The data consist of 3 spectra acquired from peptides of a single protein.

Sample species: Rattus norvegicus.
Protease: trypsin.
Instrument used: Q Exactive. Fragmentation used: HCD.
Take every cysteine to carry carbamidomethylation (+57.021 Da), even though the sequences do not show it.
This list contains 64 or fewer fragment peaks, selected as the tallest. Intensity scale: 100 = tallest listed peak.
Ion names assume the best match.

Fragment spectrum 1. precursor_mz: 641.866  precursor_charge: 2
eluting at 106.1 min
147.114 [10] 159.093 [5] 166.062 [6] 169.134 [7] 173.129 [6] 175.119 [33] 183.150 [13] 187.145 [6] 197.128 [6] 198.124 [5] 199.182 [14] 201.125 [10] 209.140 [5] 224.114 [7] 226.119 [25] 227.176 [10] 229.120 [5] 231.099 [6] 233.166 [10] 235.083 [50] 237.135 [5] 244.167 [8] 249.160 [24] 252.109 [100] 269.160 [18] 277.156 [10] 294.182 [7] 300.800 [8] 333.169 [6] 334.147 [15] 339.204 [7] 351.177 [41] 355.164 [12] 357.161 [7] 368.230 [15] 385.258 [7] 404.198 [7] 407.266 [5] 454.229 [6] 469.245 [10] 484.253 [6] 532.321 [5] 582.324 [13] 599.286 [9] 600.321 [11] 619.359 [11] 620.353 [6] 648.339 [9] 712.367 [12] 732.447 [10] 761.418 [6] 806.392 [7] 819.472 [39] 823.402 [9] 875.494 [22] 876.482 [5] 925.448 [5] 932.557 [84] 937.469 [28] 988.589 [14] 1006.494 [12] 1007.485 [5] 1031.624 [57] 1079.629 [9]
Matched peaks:
  173.129 internal LS-CO
  175.119 y1
  201.125 internal LS
  209.140 internal HV-CO
  224.114 a2
  235.083 b2-NH3
  237.135 internal HV
  252.109 b2
  333.169 b3-H2O
  334.147 b3-NH3
  351.177 b3
  368.230 y3-NH3
  385.258 y3
  532.321 y4
  619.359 y5
  732.447 y6
  819.472 y7
  932.557 y8
  1031.624 y9
Ranked matches:
  NHVLSLSFPIR (almost certain, 99%)

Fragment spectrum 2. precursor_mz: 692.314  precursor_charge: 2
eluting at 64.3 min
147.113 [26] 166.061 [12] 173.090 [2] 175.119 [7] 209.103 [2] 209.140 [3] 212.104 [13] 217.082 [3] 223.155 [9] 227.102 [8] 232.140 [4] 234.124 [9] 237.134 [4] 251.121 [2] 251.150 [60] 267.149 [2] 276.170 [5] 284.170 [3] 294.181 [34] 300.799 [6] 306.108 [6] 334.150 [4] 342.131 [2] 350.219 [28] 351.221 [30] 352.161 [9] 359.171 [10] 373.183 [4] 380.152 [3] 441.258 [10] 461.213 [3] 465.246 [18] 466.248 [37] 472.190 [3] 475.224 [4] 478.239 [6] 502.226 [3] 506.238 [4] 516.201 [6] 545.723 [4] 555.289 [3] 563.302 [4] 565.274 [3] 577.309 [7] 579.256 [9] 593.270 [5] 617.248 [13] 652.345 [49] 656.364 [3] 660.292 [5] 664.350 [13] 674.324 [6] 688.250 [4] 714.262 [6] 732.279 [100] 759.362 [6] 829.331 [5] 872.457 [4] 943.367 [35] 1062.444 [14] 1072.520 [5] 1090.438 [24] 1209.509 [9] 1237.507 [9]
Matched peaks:
  147.113 y1
  212.104 internal PN
  217.082 b2
  276.170 y2-H2O
  294.181 y2
  359.171 internal PNF
  373.183 b3
  472.190 b8++
  502.226 b4
  506.238 internal PNFF
  516.201 internal DRED
  545.723 b9++
  555.289 y4
  617.248 b5
  652.345 y5
  714.262 b6-H2O
  732.279 b6
  829.331 b7
  943.367 b8
  1062.444 a9
  1090.438 b9
  1209.509 a10
  1237.507 b10
Ranked matches:
  TDREDDPNFFK (almost certain, 99%)

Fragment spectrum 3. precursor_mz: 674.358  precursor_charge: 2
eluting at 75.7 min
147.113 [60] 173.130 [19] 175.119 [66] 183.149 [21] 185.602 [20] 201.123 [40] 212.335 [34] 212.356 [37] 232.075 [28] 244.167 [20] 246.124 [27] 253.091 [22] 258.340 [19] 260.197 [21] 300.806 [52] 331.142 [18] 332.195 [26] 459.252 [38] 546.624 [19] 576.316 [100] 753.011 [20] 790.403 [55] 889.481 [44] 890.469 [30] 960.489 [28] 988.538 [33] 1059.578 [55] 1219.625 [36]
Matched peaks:
  147.113 y1
  201.123 y2-NH3
  232.075 internal CA
  331.142 internal CAV
  332.195 y4
  576.316 y6
  790.403 y8
  889.481 y9
  988.538 y10
  1059.578 y11
  1219.625 y12
Ranked matches:
  KCAVVDVPFGGAK (almost certain, 99%)

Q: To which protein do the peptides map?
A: Glutamate dehydrogenase 1, mitochondrial (Glud1, P10860).

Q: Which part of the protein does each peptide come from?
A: TDREDDPNFFK (58-68), NHVLSLSFPIR (113-123), KCAVVDVPFGGAK (171-183).

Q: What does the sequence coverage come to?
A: In residues: 35 of 558, or 6%.